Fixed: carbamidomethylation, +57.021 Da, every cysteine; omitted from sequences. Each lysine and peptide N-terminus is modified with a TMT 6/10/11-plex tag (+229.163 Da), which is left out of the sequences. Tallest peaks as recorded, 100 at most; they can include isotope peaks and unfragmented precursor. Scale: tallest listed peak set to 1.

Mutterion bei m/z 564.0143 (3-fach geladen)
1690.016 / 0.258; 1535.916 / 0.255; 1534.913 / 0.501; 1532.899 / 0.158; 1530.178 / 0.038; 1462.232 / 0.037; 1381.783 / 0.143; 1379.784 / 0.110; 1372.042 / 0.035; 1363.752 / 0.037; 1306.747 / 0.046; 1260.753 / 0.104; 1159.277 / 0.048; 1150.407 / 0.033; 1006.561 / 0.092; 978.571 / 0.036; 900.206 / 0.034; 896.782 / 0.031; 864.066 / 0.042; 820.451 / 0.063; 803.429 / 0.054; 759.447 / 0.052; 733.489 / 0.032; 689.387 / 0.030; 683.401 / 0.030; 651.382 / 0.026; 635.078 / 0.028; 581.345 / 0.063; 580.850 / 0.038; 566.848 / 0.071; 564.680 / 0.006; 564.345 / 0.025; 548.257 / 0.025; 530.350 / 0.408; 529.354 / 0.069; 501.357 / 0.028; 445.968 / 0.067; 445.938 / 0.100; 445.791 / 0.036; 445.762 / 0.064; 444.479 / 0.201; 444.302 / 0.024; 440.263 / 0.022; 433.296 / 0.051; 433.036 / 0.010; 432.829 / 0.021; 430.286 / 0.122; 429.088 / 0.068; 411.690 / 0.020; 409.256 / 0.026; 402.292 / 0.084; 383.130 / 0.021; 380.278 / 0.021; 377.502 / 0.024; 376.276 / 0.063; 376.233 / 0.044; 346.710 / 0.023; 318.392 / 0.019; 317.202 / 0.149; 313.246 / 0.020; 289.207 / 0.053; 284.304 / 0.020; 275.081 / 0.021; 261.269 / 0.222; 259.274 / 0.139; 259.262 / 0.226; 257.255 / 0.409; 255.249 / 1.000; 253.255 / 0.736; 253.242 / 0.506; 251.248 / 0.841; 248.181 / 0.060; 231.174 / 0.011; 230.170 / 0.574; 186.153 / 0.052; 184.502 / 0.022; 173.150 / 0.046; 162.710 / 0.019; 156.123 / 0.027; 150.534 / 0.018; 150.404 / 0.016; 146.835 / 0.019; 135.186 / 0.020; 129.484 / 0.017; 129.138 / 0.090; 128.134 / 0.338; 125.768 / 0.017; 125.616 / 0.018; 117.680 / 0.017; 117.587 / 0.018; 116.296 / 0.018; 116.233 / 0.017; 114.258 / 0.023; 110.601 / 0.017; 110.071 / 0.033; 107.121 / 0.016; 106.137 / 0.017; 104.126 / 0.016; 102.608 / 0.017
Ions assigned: 376.276 [y1 +K], 433.296 [y2 +G], 530.350 [y3 +P], 444.302 [y4++ +K], 581.345 [y6++ +CN], 1260.753 [y7 +V], 317.202 [b1 +S], 430.286 [b2 +I], 529.354 [b3 +V], 689.387 [b4 +C], 803.429 [b5 +N], 580.850 [b6++ +K], 289.207 [a1], 402.292 [a2], 501.357 [a3], 230.170 [tag ion], 128.134 [reporter ion], 129.138 [reporter ion], 231.174 [tag ion isotope]
Ranking: {"SIVCNKPGK": "highly likely, 90%"}
Modified residues: only the fixed ones; Elemental formula: C66[13C]12H135N16[15N]3O19S; Matched intensity: 23%; Protein match: Collagen alpha-2(VI) chain (A0A3Q2EA41); Protein positions: 765-773; Taxon: Cyprinodon variegatus

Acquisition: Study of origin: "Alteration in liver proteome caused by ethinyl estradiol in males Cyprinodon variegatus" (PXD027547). Sample: Cyprinodon variegatus. Proteolysis was carried out with trypsin. The peptides were measured on LTQ Orbitrap Elite.